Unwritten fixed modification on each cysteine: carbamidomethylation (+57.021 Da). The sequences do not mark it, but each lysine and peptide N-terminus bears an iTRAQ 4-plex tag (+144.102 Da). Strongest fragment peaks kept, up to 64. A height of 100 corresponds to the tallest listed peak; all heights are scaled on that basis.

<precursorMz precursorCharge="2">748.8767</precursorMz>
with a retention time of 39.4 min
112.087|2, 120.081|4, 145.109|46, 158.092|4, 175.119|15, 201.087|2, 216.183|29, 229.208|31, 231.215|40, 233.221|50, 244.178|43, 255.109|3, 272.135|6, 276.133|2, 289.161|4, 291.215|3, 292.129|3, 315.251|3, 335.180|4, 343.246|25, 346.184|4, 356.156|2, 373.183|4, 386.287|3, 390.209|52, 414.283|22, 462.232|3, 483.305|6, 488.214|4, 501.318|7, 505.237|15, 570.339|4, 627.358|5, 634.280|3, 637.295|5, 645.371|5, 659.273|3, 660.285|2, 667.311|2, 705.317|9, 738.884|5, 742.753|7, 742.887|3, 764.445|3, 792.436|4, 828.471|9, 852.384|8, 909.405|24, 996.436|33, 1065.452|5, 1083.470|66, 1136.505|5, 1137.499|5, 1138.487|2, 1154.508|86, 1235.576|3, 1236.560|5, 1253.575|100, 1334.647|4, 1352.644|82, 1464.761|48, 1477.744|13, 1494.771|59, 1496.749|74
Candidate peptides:
* VVASSGFAEDTNR 99%
Formula: C60[13C]3H101N18[15N]O23
Calculated monoisotopic mass: 1495.7389 Da
Precursor error: -0.0 ppm
Precursor neutral mass: 1495.739 Da
Stretches of unproven order: none
Labelled peaks:
112.087 → Imm-R-NH3
120.081 → Imm-F
145.109 → whole tag
158.092 → y1-NH3
175.119 → y1
201.087 → int. AE
216.183 → a1
244.178 → b1
272.135 → y2-NH3
276.133 → int. GFA
289.161 → y2
292.129 → int. SGF
315.251 → a2
343.246 → b2
373.183 → y3-NH3
386.287 → a3
390.209 → y3
414.283 → b3
483.305 → b4-H2O
488.214 → y4-NH3
501.318 → b4
505.237 → y4
570.339 → b5-H2O
627.358 → b6-H2O
634.280 → y5
645.371 → b6
705.317 → y6
764.445 → a7
792.436 → b7
852.384 → y7
909.405 → y8
996.436 → y9
1065.452 → y10-H2O
1083.470 → y10
1136.505 → y11-H2O
1137.499 → y11-H2O iso1
1154.508 → y11
1235.576 → y12-H2O
1236.560 → y12-NH3
1253.575 → y12
1496.749 → prec

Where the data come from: Material from Neisseria gonorrhoeae was analysed. Experimental condition: material: cells; medium: GC agar; time: 20 h growth; extract: whole-cell lysate, tryptic peptides; itraq channels: reference strain ATCC 49226 (114) and three cephalosporin-resistant clinical isolates (115, 116, 117). Proteins were cut into peptides with trypsin. Recorded on Q Exactive.